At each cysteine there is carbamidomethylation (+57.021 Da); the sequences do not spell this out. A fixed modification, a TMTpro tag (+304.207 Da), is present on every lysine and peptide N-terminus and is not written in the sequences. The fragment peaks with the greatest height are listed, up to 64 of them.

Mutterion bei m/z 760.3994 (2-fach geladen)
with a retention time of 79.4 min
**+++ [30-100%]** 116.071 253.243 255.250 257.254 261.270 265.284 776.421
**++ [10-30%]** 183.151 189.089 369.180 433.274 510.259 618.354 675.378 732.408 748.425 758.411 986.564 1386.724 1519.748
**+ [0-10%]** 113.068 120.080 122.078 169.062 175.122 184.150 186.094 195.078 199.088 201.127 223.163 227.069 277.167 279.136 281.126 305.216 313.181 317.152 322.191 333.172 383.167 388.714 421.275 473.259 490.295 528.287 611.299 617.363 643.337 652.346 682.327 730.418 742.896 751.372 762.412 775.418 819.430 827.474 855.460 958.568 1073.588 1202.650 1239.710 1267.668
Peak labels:
mz,ion
116.071,y1
305.216,cleaved tag
433.274,b1
490.295,b2
618.354,b3
675.378,b4
748.425,a5
758.411,b5-H2O
776.421,b5
855.460,b6-H2O
958.568,a7
986.564,b7
1073.588,b8
1202.650,b9
1386.724,b11-H2O
Leading candidate: QGQGTPLSETTP [confident]
Mods: only the fixed ones
Monoisotopic mass: 1518.7850 Da
Precursor error: -0.5 ppm
Share of listed intensity explained: 34%
Precursor neutral mass: 1518.784 Da
Peptide ends: one end was not made by the enzyme
Order taken from the database: P6-L7

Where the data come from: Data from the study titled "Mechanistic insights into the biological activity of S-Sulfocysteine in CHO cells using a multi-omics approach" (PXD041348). In terms of species, the sample is from Cricetulus griseus. The digesting enzyme was trypsin. Mass spectrometer used: timsTOF Pro.